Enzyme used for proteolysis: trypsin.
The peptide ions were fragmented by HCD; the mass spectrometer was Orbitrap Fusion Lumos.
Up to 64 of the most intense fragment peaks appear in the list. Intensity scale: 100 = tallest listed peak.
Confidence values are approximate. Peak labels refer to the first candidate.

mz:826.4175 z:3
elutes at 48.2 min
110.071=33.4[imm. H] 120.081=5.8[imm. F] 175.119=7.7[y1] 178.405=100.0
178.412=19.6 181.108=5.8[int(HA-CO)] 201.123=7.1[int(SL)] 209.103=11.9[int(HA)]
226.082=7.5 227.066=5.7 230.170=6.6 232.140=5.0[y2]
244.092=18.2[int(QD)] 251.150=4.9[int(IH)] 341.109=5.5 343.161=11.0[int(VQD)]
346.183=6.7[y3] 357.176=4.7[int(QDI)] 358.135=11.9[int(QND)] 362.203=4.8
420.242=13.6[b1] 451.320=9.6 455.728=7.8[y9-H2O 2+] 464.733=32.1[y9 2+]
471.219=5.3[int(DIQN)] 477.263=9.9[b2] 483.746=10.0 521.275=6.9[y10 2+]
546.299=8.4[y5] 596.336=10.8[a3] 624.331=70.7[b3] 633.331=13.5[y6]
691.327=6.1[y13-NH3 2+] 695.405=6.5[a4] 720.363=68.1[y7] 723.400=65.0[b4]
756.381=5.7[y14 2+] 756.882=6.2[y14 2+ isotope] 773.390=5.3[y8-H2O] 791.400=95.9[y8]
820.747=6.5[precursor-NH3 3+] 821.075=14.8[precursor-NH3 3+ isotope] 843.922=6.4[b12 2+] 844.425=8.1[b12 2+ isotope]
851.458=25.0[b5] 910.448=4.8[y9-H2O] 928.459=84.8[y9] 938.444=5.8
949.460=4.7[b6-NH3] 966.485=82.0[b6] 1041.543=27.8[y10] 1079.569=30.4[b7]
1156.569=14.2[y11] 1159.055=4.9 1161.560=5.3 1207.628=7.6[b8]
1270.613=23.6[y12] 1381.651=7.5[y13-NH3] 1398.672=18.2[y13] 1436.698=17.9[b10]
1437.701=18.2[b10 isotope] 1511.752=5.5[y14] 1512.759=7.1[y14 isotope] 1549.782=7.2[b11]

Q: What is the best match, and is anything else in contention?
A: [+304.2071]-DGFVQDIQNDIHASSSLNGR
Match probability: 0.99
Competing matches: -

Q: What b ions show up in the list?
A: b1, b2, b3, b4, b5, b6, b7, b8, b10, b11 and b12.

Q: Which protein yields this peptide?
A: Acyl-CoA-binding domain-containing protein 5 (ACBD5, Q5T8D3), residues 242 to 261.

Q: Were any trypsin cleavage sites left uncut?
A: None were missed.